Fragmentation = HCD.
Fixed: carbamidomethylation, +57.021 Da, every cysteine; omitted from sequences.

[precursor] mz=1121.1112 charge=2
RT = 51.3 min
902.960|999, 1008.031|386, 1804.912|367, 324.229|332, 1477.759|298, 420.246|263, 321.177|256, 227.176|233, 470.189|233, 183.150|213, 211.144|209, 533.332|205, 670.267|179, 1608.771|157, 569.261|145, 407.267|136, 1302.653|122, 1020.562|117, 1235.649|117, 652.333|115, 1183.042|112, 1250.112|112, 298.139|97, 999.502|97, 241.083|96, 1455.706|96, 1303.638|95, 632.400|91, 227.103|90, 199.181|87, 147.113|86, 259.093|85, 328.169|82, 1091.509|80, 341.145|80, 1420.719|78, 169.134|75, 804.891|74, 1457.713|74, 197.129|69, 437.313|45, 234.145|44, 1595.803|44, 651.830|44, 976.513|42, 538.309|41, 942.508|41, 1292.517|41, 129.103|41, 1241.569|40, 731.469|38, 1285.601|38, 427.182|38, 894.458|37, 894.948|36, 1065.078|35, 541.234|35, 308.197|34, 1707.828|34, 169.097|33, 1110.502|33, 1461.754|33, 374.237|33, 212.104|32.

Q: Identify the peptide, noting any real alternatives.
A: ILPLPVMGGQSQSSDVVIVSSK
Confidence: 0.99

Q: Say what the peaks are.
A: 147.11 -> y1; 234.15 -> y2; 321.18 -> y3; 420.25 -> y4; 533.33 -> y5; 632.40 -> y6; 731.47 -> y7; 1020.56 -> y10; 1235.65 -> y12; 1420.72 -> y14; 1477.76 -> y15; 804.89 -> y16++; 1804.91 -> y18; 902.96 -> y18++; 1008.03 -> y20++; 227.18 -> b2; 324.23 -> b3; 437.31 -> b4; 129.10 -> y1-H2O; 894.46 -> y18-NH3++; 199.18 -> a2; 169.13 -> internal PV-CO; 183.15 -> internal LP-CO; 197.13 -> internal PV; 211.14 -> internal LP; 308.20 -> internal PLP; 328.17 -> internal PVM; 407.27 -> internal PLPV; 538.31 -> internal PLPVM

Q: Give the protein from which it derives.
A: Protein OS-9 (OS9, Q13438), residues 45 to 66.

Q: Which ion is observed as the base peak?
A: The peak at m/z 902.960 is the ion y18++, which here means the last 18 residues (PVMGGQSQSSDVVIVSSK), charge 2+.